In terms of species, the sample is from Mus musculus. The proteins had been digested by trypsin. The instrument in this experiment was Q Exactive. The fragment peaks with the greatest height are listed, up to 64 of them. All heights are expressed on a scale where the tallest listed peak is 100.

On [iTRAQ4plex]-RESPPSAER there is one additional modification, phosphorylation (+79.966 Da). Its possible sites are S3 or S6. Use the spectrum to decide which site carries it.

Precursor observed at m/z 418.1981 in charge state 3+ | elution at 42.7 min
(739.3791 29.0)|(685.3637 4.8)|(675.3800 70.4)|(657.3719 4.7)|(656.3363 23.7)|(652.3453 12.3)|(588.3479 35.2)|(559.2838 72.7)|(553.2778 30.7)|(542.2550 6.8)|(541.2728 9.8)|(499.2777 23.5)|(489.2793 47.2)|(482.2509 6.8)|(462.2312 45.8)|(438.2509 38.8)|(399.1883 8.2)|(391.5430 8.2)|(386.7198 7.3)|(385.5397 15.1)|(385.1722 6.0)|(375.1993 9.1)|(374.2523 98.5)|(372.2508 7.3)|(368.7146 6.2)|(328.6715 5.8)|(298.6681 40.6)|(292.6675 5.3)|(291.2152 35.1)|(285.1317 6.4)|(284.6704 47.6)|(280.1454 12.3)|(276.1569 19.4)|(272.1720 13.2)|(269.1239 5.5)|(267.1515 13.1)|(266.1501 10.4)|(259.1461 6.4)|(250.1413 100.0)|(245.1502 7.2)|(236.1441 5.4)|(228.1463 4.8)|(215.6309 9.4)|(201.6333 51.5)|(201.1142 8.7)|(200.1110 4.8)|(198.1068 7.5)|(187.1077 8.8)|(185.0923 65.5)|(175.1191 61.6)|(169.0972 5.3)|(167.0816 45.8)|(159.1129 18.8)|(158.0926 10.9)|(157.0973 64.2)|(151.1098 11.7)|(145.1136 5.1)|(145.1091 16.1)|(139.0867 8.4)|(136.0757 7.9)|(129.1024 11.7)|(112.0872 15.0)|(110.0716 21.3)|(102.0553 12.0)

Placement on S3 fits y4 at 462.2312, y5 at 559.2838 and y6 at 656.3363; placement on S6 does not. The modification is located at S3, i.e. [iTRAQ4plex]-RES[Phospho]PPSAER.

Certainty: 99%
Fragment assignments: immonium E 102.0553; immonium R-17 112.0872; cleaved tag 145.1091; b1^2 151.1098; y1-17 158.0926; y1 175.1191; b2^2 215.6309; b3-98^2 250.1413; y5^2 280.1454; b4-98^2 298.6681; y6^2 328.6715; y3 375.1993; internal-PSAE 385.1722; parent-98^3 385.5397; y4 462.2312; b3-98 499.2777; y5-18 541.2728; y5-17 542.2550; y5 559.2838; y6 656.3363